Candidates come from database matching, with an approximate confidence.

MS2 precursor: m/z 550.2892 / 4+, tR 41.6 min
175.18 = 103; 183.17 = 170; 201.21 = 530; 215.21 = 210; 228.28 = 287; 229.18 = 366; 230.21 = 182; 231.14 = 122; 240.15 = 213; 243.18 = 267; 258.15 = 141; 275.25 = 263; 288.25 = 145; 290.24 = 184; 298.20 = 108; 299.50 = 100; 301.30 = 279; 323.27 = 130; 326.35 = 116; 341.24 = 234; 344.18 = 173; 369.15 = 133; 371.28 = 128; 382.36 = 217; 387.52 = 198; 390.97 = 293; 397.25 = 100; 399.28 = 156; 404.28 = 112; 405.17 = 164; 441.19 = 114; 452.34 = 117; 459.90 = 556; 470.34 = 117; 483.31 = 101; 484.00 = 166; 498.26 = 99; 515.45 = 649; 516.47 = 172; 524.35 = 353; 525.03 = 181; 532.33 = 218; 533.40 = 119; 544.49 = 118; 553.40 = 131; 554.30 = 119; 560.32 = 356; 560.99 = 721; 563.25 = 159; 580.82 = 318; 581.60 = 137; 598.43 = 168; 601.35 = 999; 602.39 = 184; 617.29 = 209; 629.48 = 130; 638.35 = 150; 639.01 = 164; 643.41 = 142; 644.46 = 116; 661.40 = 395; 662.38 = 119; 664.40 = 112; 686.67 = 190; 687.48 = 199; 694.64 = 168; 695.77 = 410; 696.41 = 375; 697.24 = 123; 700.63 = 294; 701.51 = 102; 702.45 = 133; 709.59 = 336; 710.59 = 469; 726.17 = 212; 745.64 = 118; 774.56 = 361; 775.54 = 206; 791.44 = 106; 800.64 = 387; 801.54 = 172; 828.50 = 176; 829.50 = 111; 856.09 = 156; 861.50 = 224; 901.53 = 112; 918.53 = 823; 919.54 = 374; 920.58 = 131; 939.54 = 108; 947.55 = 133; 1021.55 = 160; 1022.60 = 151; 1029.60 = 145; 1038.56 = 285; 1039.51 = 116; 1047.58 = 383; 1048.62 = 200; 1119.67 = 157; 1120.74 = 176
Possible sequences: {"VKLEQQ(-17.03)VDDLEGSLEQEKK": "long shot, 35%", "VKLEQ(-17.03)QVDDLEGSLEQEKK": "long shot, 5%"}
The site of the modification is ambiguous.
Peak identities, taking the likeliest candidate: 275.25 = y2; 404.28 = y3; 532.33 = y4; 661.40 = y5; 774.56 = y6; 861.50 = y7; 918.53 = y8; 459.90 = y8++; 1047.58 = y9; 524.35 = y9++; 580.82 = y10++; 638.35 = y11++; 695.77 = y12++; 745.64 = y13++; 228.28 = b2; 341.24 = b3; 470.34 = b4; 598.43 = b5; 1038.56 = b9; 643.41 = y5-H2O; 901.53 = y8-NH3; 323.27 = b3-H2O; 452.34 = b4-H2O; 791.44 = b7-NH3; 662.38 = y5 isotope; 775.54 = y6 isotope; 919.54 = y8 isotope; 1039.51 = b9 isotope; 1048.62 = y9 isotope

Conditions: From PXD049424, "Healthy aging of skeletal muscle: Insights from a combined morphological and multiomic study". The sample material stems from Homo sapiens. Digest: trypsin. Mass spectrometer: Orbitrap Fusion Lumos. Fragmentation method: HCD. Low-resolution MS/MS; allow 0.5 m/z on fragment masses.